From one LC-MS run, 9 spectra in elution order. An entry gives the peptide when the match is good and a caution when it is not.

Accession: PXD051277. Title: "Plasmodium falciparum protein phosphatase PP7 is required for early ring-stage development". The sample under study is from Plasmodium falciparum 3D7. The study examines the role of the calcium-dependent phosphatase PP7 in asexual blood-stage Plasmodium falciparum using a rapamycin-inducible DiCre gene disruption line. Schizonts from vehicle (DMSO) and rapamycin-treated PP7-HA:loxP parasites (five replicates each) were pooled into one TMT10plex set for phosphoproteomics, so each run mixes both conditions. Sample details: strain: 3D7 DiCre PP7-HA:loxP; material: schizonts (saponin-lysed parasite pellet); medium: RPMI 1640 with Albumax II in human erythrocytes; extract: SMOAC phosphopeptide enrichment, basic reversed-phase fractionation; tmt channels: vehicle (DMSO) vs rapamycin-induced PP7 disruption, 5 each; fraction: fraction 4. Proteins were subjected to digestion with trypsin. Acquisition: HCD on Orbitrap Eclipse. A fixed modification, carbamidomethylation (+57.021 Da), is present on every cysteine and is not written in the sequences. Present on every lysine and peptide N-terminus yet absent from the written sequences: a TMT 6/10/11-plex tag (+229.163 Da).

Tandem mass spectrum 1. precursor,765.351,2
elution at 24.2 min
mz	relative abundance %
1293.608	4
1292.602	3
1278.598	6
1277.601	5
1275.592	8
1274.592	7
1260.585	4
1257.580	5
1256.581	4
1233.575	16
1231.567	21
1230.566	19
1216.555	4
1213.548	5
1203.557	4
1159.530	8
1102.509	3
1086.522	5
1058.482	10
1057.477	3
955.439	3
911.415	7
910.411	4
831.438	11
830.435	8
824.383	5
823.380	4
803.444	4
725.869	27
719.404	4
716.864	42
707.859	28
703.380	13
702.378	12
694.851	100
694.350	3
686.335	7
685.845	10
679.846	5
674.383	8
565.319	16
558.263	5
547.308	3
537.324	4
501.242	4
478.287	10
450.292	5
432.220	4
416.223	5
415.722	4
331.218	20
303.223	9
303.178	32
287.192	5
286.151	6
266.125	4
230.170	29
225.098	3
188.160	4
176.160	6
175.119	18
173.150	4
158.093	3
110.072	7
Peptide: TFSHQTS[+79.9663]EQR
Estimated confidence: highly likely
Also possible: TFSHQT[+79.9663]SEQR (less likely)
Modified residues: phosphorylation on S7 | Explained intensity: 31% | Cleavages seen: 8 of 9 | From protein: Oxysterol-binding protein, putative (PF3D7_1131800, Q8II47) | Protein's organism: Plasmodium falciparum | Residues whose order the peaks leave open: T6-S7
Matched peaks for the leading candidate: {"y1": 175.119, "y2": 303.178, "y3": 432.220, "b1": 331.218, "b2": 478.287, "b3": 565.319, "b4": 702.378, "b5": 830.435, "b5++": 415.722, "y1-NH3": 158.093, "y2-NH3": 286.151, "y4-H3PO4": 501.242, "b3-H2O": 547.308, "a1": 303.223, "a2": 450.292, "a3": 537.324, "a4": 674.383, "imm(H)": 110.072, "cleaved tag": 230.170}

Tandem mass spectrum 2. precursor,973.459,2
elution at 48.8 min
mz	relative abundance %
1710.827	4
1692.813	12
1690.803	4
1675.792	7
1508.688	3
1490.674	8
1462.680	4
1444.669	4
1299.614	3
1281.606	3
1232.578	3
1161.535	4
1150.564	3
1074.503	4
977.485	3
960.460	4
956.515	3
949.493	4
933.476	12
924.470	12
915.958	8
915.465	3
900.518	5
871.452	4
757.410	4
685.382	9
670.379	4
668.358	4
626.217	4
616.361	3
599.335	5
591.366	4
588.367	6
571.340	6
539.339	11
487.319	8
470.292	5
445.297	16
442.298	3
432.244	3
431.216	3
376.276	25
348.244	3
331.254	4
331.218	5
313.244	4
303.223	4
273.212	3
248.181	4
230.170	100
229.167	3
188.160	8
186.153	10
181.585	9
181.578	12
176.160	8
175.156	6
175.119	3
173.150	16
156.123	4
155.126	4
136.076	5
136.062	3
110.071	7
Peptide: TRES[+79.9663]YENSMYK
Estimated confidence: almost certain
Also possible: none close
Modified residues: phosphorylation on S4 | Explained intensity: 46% | Cleavages seen: 8 of 10 | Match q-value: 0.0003 | From protein: DNA polymerase (PF3D7_0411900, Q9U0H1) | Protein's organism: Plasmodium falciparum | Residues whose order the peaks leave open: S4-E6
Matched peaks: {"y1": 376.276, "y2": 539.339, "y3": 670.379, "y4": 757.410, "y5": 871.452, "b1": 331.218, "b2": 487.319, "b3": 616.361, "y8-H3PO4": 1232.578, "b2-NH3": 470.292, "b3-NH3": 599.335, "b4-H3PO4": 685.382, "b6-H3PO4": 977.485, "a1": 303.223, "a3": 588.367, "precursor-H3PO4++": 924.470, "imm(Y)": 136.076, "cleaved tag": 230.170}

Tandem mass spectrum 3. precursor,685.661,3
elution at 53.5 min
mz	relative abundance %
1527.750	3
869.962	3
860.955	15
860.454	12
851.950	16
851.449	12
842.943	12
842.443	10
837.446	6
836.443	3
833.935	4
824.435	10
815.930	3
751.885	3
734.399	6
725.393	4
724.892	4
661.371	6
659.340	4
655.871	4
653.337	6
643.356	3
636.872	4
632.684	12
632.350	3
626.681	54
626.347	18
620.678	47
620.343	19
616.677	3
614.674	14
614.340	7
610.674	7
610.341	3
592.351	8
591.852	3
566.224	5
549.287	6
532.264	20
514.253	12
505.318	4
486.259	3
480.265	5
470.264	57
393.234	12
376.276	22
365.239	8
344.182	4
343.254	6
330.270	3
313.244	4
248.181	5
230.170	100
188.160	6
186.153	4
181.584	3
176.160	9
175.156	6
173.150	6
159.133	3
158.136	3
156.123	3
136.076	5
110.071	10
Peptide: YSS[+79.9663]EKYS[+79.9663]SEK
Estimated confidence: highly likely
Also possible: none close
Modified residues: phosphorylation on S3 and phosphorylation on S7 | Explained intensity: 28% | Cleavages seen: 5 of 9 | From protein: Uncharacterized protein (PF3D7_0212500, O96205) | Protein's organism: Plasmodium falciparum | Residues whose order the peaks leave open: S3-S7
Matched peaks: {"y1": 376.276, "y2": 505.318, "y3": 592.351, "b1": 393.234, "b2": 480.265, "y4-H3PO4": 661.371, "y5-H3PO4": 824.435, "y7-H3PO4++": 655.871, "b3-H3PO4": 549.287, "a1": 365.239, "imm(Y)": 136.076, "cleaved tag": 230.170}

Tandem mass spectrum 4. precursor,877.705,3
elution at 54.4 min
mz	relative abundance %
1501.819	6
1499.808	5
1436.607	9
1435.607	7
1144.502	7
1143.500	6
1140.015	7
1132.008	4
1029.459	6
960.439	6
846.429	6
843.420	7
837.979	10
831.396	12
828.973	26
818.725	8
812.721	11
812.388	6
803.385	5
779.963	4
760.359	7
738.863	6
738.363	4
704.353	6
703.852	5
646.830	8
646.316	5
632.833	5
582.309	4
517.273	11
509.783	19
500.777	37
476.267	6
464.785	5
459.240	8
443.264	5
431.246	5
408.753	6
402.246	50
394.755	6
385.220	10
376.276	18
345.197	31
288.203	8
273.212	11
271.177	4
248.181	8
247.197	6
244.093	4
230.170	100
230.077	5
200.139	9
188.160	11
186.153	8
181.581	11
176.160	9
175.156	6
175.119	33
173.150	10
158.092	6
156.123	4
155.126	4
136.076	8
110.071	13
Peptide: DNKS[+79.9663]DYENS[+79.9663]EANEDNIR
Estimated confidence: almost certain
Also possible: none close
Modified residues: phosphorylation on S4 and phosphorylation on S9 | Explained intensity: 60% | Cleavages seen: 11 of 16 | From protein: DNA-directed RNA polymerases I, II, and III subunit RPABC2, putative (PF3D7_0303300, O77315) | Protein's organism: Plasmodium falciparum | Residues whose order the peaks leave open: S4-S9
Matched peaks: {"y1": 175.119, "y2": 288.203, "y3": 402.246, "y4": 517.273, "y5": 646.316, "y6": 760.359, "y7": 831.396, "y8": 960.439, "b1": 345.197, "b2": 459.240, "b3++": 408.753, "y1-NH3": 158.092, "y2-NH3": 271.177, "y3-NH3": 385.220, "y9-H3PO4": 1029.459, "y10-H3PO4": 1143.500, "y12-H3PO4": 1435.607, "b4-H3PO4++": 443.264, "b5-H3PO4++": 500.777, "b6-H3PO4++": 582.309, "b7-H3PO4++": 646.830, "b8-H3PO4++": 703.852, "a2": 431.246, "int DN": 230.077, "int EN": 244.093, "imm(Y)": 136.076, "cleaved tag": 230.170, "b8-H3PO4++ iso1": 704.353, "y10-H3PO4 iso1": 1144.502, "y12-H3PO4 iso1": 1436.607}

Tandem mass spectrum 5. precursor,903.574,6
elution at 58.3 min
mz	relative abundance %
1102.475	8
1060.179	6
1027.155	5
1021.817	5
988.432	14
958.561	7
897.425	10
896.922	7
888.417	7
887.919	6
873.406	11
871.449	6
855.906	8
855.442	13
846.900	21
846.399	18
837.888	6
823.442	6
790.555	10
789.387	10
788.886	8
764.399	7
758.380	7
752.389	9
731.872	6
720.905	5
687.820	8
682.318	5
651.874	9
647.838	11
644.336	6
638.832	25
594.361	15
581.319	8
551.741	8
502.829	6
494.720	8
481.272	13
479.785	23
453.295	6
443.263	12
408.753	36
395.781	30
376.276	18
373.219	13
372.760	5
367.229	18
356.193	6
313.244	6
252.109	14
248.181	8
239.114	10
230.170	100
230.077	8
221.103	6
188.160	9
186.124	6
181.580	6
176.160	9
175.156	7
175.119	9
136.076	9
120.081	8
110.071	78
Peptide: KNDS[+79.9663]FEDANDDTHNVNDS[+79.9663]FNNDKAENDNTNTDNNKPTR
Estimated confidence: about even
Also possible: KNDS[+79.9663]FEDANDDTHNVNDSFNNDKAENDNTNT[+79.9663]DNNKPTR (less likely); KNDS[+79.9663]FEDANDDTHNVNDSFNNDKAENDNT[+79.9663]NTDNNKPTR (less likely)
From protein: Guanylate cyclase alpha (GCalpha, Q8IHY1) | Protein's organism: Plasmodium falciparum
Matched peaks for the leading candidate: {"y1": 175.119, "y3": 373.219, "y6": 958.561, "y6++": 479.785, "y11++": 752.389, "b3++": 408.753, "b7++": 687.820, "y3-NH3": 356.193, "b4-H3PO4++": 443.263, "b6-H3PO4++": 581.319, "b7-H3PO4++": 638.832, "b10-H3PO4++": 788.886, "b11-H3PO4++": 846.399, "b12-H3PO4++": 896.922, "imm(H)": 110.071, "imm(F)": 120.081, "cleaved tag": 230.170, "b10-H3PO4++ iso1": 789.387, "b11-H3PO4++ iso1": 846.900, "b12-H3PO4++ iso1": 897.425}

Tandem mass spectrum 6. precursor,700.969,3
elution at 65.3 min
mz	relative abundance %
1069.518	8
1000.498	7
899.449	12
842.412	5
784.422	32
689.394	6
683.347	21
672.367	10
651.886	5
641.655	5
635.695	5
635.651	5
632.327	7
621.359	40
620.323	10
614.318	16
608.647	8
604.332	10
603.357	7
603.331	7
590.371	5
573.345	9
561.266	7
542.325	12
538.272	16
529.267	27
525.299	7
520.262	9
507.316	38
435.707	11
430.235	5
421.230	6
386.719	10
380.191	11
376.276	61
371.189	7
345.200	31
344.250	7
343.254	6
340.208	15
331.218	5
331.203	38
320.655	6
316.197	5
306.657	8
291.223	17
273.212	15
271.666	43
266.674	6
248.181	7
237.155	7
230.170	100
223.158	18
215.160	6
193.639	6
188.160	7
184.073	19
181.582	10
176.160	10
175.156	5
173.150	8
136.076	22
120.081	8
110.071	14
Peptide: RSS[+79.9663]FM[+15.9949]S[+79.9663]TDYNMK
Estimated confidence: highly likely
Also possible: RSS[+79.9663]FM[+15.9949]ST[+79.9663]DYNMK (less likely); RS[+79.9663]SFM[+15.9949]S[+79.9663]TDYNMK (less likely)
Modified residues: phosphorylation on S3, oxidation on M5 and phosphorylation on S6 | Explained intensity: 49% | Cleavages seen: 9 of 11 | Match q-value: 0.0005 | From protein: Chromatin remodeling protein (PF3D7_1104200, Q8IIW0) | Protein's organism: Plasmodium falciparum | Residues whose order the peaks leave open: F4-S6
Matched peaks for the leading candidate: {"y1": 376.276, "y2": 507.316, "y3": 621.359, "y4": 784.422, "y5": 899.449, "y6": 1000.498, "b1++": 193.639, "b2++": 237.155, "b3++": 320.655, "y3-NH3": 604.332, "y7-H3PO4": 1069.518, "b3-H3PO4": 542.325, "b3-H3PO4++": 271.666, "b4-H3PO4": 689.394, "b4-H3PO4++": 345.200, "imm(F)": 120.081, "imm(Y)": 136.076, "cleaved tag": 230.170}

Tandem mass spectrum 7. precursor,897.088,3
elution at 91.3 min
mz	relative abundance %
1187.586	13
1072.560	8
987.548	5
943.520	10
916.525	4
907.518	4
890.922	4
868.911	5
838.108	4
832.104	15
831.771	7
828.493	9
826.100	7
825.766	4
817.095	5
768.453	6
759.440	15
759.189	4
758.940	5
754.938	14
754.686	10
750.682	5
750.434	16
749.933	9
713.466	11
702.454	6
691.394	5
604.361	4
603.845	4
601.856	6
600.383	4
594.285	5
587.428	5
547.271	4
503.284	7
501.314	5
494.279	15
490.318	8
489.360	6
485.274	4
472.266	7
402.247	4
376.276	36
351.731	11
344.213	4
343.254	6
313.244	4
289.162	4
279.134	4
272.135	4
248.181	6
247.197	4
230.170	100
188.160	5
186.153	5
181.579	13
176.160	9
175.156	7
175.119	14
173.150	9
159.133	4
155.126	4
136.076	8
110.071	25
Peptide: KDTS[+79.9663]DIS[+79.9663]HDEDDLVVINR
Estimated confidence: about even
Also possible: KDT[+79.9663]SDIS[+79.9663]HDEDDLVVINR (about even)
From protein: t-SNARE coiled-coil homology domain-containing protein (PF3D7_1407200, Q8IM22) | Protein's organism: Plasmodium falciparum
Matched peaks for the leading candidate: {"y1": 175.119, "y2": 289.162, "y3": 402.247, "y4": 501.314, "y5": 600.383, "y6": 713.466, "y7": 828.493, "y8": 943.520, "y8++": 472.266, "y9": 1072.560, "y10": 1187.586, "b1": 587.428, "b2": 702.454, "b2++": 351.731, "y2-NH3": 272.135, "b5-H3PO4": 987.548, "b5-H3PO4++": 494.279, "imm(H)": 110.071, "cleaved tag": 230.170}

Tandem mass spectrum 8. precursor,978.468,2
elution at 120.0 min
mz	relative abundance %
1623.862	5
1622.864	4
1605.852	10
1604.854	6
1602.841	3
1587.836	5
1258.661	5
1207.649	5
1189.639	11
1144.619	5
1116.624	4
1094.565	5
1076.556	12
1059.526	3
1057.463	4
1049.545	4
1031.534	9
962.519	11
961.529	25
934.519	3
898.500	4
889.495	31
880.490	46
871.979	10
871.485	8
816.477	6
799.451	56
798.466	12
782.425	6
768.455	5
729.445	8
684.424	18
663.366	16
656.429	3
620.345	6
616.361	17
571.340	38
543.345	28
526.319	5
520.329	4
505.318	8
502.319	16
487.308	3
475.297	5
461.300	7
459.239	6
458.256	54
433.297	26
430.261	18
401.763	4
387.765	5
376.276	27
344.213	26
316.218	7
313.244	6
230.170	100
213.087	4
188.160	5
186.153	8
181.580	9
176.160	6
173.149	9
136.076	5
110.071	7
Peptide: NNILDYS[+79.9663]LNS[+79.9663]GK
Estimated confidence: almost certain
Also possible: none close
Modified residues: phosphorylation on S7 and phosphorylation on S10 | Explained intensity: 58% | Cleavages seen: 8 of 11 | From protein: Malaria antigen (PF3D7_1325400, Q8IE65) | Protein's organism: Plasmodium falciparum | Residues whose order the peaks leave open: S7-S10
Matched peaks: {"y1": 376.276, "y2": 433.297, "b1": 344.213, "b2": 458.256, "b3": 571.340, "b4": 684.424, "b5": 799.451, "b6": 962.519, "y3-H3PO4": 502.319, "y4-H3PO4": 616.361, "y5-H3PO4": 729.445, "b5-NH3": 782.425, "b7-H3PO4": 1031.534, "b8-H3PO4": 1144.619, "b9-H3PO4": 1258.661, "a1": 316.218, "a2": 430.261, "a3": 543.345, "a4": 656.429, "a6": 934.519, "imm(Y)": 136.076, "cleaved tag": 230.170}

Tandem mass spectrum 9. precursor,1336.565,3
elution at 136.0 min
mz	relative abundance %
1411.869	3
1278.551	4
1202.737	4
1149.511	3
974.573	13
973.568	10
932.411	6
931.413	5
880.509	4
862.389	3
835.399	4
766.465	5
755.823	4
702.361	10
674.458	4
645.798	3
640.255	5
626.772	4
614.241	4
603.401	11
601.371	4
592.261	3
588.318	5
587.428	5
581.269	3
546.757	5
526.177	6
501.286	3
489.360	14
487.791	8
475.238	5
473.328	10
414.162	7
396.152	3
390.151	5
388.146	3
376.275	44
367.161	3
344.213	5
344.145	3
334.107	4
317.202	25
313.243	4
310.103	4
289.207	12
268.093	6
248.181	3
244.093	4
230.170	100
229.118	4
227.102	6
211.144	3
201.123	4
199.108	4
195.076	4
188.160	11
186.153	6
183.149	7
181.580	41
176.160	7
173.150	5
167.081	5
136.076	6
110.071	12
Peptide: SPSSNCS[+79.9663]HNSQEYS[+79.9663]MDLIDDLNEDNYNLK
Estimated confidence: less likely
Also possible: SPSSNCS[+79.9663]HNS[+79.9663]QEYSMDLIDDLNEDNYNLK (less likely); SPSSNCS[+79.9663]HNSQEY[+79.9663]SMDLIDDLNEDNYNLK (less likely); SPSSNCSHNSQEY[+79.9663]S[+79.9663]MDLIDDLNEDNYNLK (less likely)
Matched peaks for the leading candidate: {"y1": 376.275, "y2": 489.360, "y3": 603.401, "y4": 766.465, "y5": 880.509, "b1": 317.202, "b3": 501.286, "b4": 588.318, "b5": 702.361, "b6": 862.389, "b7-H3PO4": 931.413, "a1": 289.207, "int IDD": 344.145, "imm(H)": 110.071, "imm(Y)": 136.076, "cleaved tag": 230.170}